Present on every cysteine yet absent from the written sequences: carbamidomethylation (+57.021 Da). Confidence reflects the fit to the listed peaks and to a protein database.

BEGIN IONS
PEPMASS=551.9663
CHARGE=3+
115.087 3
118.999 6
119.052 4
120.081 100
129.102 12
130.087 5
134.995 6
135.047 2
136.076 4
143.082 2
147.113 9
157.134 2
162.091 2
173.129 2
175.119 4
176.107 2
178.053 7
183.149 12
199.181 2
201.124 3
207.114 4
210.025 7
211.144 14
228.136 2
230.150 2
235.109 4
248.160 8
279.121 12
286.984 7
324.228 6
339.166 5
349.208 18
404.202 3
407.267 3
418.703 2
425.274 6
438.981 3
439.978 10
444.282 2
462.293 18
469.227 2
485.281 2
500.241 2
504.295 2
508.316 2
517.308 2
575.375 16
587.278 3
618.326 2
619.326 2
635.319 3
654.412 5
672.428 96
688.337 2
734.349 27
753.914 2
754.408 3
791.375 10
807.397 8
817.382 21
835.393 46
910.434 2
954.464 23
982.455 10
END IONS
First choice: FSLRDDTFPLLTTK
Reliability: 99%
Other contenders: none in contention
Intensity explained: 78%; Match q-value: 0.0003; Protein: Thymidylate synthase (CDC21, P06785); Location: 46-59; Organism: Saccharomyces cerevisiae; Neutral mass: 1652.877 Da
Ions assigned: 120.081: imm(F); 129.102: y_1-H2O+; 130.087: y_1-NH3+; 147.113: y_1+; 173.129: SL-CO internal; 183.149: PL-CO internal; 201.124: SL internal; 207.114: a_2+; 211.144: PL internal; 230.150: y_2-H2O+; 235.109: b_2+; 248.160: y_2+; 324.228: PLL internal; 349.208: y_3+; 425.274: PLLT internal; 444.282: y_4-H2O+; 462.293: y_4+; 504.295: b_4+; 575.375: y_5+; 619.326: b_5+; 654.412: y_6-H2O+; 672.428: y_6+; 734.349: b_6+; 753.914: y_13++; 807.397: a_7+; 817.382: b_7-H2O+; 835.393: b_7+; 954.464: a_8+; 982.455: b_8+

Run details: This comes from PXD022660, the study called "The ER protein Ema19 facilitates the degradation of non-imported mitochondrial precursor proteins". Species listed for the study: Chlamydomonas reinhardtii and Saccharomyces cerevisiae. Enzyme: trypsin. Analysis was carried out on Q Exactive HF. Fragment peaks have been charge-reduced to 1+ wherever their charge could be determined.